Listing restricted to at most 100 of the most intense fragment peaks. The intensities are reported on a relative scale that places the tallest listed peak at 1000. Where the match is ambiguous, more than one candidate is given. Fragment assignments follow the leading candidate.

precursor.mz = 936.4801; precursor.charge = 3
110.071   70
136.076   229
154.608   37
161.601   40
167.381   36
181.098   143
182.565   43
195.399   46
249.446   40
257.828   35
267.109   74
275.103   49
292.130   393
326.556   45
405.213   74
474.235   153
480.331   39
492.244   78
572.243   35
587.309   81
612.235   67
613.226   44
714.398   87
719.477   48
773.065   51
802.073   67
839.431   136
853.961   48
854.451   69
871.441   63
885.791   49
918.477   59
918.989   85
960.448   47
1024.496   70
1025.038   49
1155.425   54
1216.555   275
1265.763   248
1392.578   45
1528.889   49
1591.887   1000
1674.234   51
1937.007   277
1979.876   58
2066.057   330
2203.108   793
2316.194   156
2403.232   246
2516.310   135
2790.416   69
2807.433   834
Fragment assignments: 719.477 y4, 1265.763 y8, 1591.887 y11 +PND, 853.961 y12^2+ +D, 918.477 y13^2+ +E, 1937.007 y14 +T, 2066.057 y15 +E, 2203.108 y16 +H, 2316.194 y17 +I, 2403.232 y18 +S, 2516.310 y19 +L, 292.130 b2 +YQ, 405.213 b3 +L, 492.244 b4 +S, 871.441 b7 +IHE, 1216.555 b10 +TED, 275.103 b2-17, 474.235 b4-18, 2807.433 prec, 267.109 internal HE, 110.071 imm(H), 136.076 imm(Y)
Putative IDs:
1) YQLSIHETEDPNDNRYLLVMK(tmt), 0.99
Modified residues: a TMT 6/10/11-plex tag on K21; Chemical formula: C121[13C]4H196N31[15N]O39S; Calculated monoisotopic mass: 2806.4163 Da; Matched intensity: 76%; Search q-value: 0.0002; Measured neutral mass: 2806.418 Da; Order not shown by the fragments: Y1-Q2, P11-D13, N14-L17, L18-K21

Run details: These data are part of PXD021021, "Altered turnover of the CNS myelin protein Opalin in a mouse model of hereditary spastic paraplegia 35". This one is from Mus musculus. Sample details: material: brain myelin; mixed conditions: wild type and FA2H knockout at 6, 13 and 17 months. The digest was prepared with trypsin. The instrument was LTQ Orbitrap Velos. Note that fragments of known charge are reported as if singly charged.